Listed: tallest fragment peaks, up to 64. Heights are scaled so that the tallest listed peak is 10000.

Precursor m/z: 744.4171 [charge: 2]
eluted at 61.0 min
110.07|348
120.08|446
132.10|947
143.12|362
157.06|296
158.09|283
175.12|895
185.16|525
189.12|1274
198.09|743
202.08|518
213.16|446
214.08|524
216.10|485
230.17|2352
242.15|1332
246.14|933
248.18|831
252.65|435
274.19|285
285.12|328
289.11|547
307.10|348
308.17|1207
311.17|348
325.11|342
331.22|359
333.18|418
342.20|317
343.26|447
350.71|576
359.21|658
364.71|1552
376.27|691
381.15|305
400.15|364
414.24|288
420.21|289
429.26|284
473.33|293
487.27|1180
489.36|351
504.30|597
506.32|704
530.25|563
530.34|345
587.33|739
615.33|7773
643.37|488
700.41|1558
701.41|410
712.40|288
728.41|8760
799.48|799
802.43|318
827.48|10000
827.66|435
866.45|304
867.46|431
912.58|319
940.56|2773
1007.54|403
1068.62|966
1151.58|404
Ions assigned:
m/z 132.10: y1 +L
m/z 189.12: y2 +G
m/z 246.14: y3 +G
m/z 333.18: y4 +S
m/z 420.21: y5 +S
m/z 359.21: b1 +[TMT6plex]-E
m/z 487.27: b2 +Q
m/z 615.33: b3 +Q
m/z 728.41: b4 +I
m/z 827.48: b5 +V
m/z 940.56: b6 +I
m/z 1068.62: b7 +Q
m/z 530.25: y6-H2O
m/z 331.22: a1
m/z 587.33: a3
m/z 700.41: a4
m/z 799.48: a5
m/z 185.16: internal IV-CO
m/z 198.09: internal QS-H2O
m/z 202.08: internal SGG
m/z 213.16: internal IV
m/z 216.10: internal QS
m/z 242.15: internal QI
m/z 289.11: internal SSGG
m/z 230.17: cleaved tag
Match: [TMT6plex]-EQQIVIQSSGGL
Estimated probability: 99%
Modifications: a TMT 6/10/11-plex tag on the N-terminus
Elemental formula: C61[13C]4H111N16[15N]O22
Monoisotopic mass: 1486.8194 Da
Precursor mass error: +0.2 ppm
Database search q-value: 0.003
Cleavage: one end was not made by the enzyme

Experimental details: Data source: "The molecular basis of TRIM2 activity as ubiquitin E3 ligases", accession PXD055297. The study covers Homo sapiens and Mus musculus. enzyme=trypsin. Dissociation method: HCD.